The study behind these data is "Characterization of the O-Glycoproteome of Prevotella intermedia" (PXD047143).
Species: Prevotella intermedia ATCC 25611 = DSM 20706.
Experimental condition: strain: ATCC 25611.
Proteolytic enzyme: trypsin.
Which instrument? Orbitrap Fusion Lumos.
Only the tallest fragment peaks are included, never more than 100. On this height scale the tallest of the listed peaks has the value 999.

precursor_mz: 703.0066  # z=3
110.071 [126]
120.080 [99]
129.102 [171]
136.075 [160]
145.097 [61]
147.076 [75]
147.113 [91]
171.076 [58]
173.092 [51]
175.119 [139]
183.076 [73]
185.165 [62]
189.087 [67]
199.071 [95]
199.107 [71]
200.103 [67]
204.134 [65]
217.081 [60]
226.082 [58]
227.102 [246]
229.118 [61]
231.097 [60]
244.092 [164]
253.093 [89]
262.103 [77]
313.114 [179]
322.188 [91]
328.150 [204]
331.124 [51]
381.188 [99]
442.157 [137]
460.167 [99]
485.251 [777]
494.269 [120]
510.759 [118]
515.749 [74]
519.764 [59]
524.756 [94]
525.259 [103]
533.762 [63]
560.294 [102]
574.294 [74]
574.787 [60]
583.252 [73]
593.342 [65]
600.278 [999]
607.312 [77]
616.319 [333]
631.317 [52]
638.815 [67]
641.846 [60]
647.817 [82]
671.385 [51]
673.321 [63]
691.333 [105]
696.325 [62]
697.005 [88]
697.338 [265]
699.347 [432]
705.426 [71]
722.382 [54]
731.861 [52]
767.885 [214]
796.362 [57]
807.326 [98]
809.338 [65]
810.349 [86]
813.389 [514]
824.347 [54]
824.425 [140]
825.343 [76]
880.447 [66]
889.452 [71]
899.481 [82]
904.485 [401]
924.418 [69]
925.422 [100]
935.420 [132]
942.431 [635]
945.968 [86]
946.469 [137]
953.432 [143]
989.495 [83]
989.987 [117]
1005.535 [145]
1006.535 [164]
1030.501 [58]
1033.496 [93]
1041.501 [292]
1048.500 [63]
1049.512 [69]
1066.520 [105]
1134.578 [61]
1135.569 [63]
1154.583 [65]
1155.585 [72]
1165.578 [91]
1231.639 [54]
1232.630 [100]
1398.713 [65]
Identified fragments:
y4	600.278
y3	485.251
y7	942.431
y6	813.389
y5	699.347
y8	1041.501
precursor-NH3 3+	697.338
y12 2+	767.885
b3-H2O	313.114
internal NE	244.092
immonium Y	136.075
b8	953.432
y13 2+	824.425
y1	175.119
y15 2+ isotope	946.469
b4-H2O	442.157
b8-H2O	935.420
immonium H	110.071
internal LHDK	494.269
b9	1066.520
b9-H2O 2+ isotope	525.259
internal HDK	381.188
immonium F	120.080
b4	460.167
b7-H2O	807.326
b2-H2O	199.071
b9-H2O 2+	524.756
y2	322.188
b10	1165.578
internal HD	253.093
precursor-H2O 3+	697.005
y15 2+	945.968
y16 2+	989.495
b11 2+	647.817
b7	825.343
b10-H2O 2+	574.294
y4-NH3	583.252
y9 isotope	1155.585
b9-H2O isotope	1049.512
y7-H2O	924.418
a2	189.087
b11-H2O 2+	638.815
y9	1154.583
b9 2+	533.762
b9-H2O	1048.500
b12-NH3 2+	696.325
internal VE	229.118
b2	217.081
y10 2+	641.846
b10-NH3 2+	574.787
internal NE-H2O	226.082
y6-NH3	796.362
b3	331.124
Candidate sequences:
- ESNELHDKLVENVN[+0.9840]YFR, probability 99%
Formula: C92H139N25O32; Explained intensity: 65%; Protein match: 2-amino-3-ketobutyrate coenzyme A ligase (kbl, A0A2G9II59); Protein positions: 291-307; Species: Prevotella intermedia; Residues the ladder does not order: H6-D7